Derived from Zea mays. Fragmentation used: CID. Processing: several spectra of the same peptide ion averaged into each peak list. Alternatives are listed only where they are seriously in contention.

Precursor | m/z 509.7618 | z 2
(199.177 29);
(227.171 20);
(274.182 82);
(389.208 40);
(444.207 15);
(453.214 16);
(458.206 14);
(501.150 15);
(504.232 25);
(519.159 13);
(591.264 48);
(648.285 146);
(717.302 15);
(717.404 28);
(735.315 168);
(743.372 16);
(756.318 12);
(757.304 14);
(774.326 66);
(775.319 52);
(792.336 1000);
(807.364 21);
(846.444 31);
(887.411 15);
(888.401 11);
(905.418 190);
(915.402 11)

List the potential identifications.
LLGSGSDDVR [99%]

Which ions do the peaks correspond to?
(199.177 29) a2;
(227.171 20) b2;
(274.182 82) y2;
(389.208 40) y3;
(444.207 15) y9-H2O(2+);
(453.214 16) y9(2+);
(458.206 14) n/a;
(501.150 15) n/a;
(504.232 25) y4;
(519.159 13) n/a;
(591.264 48) y5;
(648.285 146) y6;
(717.302 15) y7-H2O;
(717.404 28) n/a;
(735.315 168) y7;
(743.372 16) n/a;
(756.318 12) n/a;
(757.304 14) n/a;
(774.326 66) y8-H2O;
(775.319 52) y8-H2O isotope;
(792.336 1000) y8;
(807.364 21) n/a;
(846.444 31) n/a;
(887.411 15) y9-H2O;
(888.401 11) y9-H2O isotope;
(905.418 190) y9;
(915.402 11) n/a